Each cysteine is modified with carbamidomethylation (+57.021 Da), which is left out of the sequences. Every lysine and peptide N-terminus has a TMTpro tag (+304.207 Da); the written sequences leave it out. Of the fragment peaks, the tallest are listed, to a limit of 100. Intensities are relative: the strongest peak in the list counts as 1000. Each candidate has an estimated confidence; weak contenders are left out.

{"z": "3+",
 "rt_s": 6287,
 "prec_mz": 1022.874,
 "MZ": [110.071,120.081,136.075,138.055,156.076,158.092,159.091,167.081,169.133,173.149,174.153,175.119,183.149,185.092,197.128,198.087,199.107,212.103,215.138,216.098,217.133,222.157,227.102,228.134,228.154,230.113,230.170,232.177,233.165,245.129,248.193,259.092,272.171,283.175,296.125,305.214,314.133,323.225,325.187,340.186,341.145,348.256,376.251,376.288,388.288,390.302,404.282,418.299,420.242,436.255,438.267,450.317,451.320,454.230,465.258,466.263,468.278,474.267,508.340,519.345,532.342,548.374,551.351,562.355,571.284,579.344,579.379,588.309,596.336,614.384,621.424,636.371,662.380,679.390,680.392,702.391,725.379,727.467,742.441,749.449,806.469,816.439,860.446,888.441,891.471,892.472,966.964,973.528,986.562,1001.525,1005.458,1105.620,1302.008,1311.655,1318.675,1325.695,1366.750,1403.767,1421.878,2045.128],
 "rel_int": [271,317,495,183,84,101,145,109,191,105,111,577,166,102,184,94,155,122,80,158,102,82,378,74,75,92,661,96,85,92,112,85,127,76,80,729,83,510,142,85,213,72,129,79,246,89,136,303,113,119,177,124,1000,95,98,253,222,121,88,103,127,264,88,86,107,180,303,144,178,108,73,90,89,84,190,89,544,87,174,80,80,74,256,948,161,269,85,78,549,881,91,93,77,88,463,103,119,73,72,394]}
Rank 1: YQEYIPVQSGASPELNPFYQK - 0.99
Mods: only the fixed ones
Formula: C130[13C]14H214N28[15N]4O41
Calculated mass: 3065.5995 Da
Matched intensity: 39%
Species: Mus musculus
Neutral mass: 3065.600 Da
Peak annotations: imm. F (120.08), imm. Y (136.08), SGA-H2O internal (198.09), SGA internal (216.10), SPE-H2O internal (296.13), intact tag (305.21), SPE internal (314.13), PVQ internal (325.19), PEL internal (340.19), y1+ (451.32), PELN internal (454.23), b1+ (468.28), y2-NH3+ (562.36), y2+ (579.38), b2+ (596.34), b3+ (725.38), y3+ (742.44), a4+ (860.45), b4+ (888.44), a5+ (973.53), y5+ (986.56), b5+ (1001.53), b8+ (1325.70)

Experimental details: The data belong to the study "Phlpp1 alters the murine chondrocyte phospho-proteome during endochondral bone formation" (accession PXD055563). Sample: Mus musculus. Recorded for this sample: material: chondrocytes; extract: total protein (unenriched); fraction: 07. The proteins underwent trypsin digestion. Measured on Orbitrap Fusion Lumos.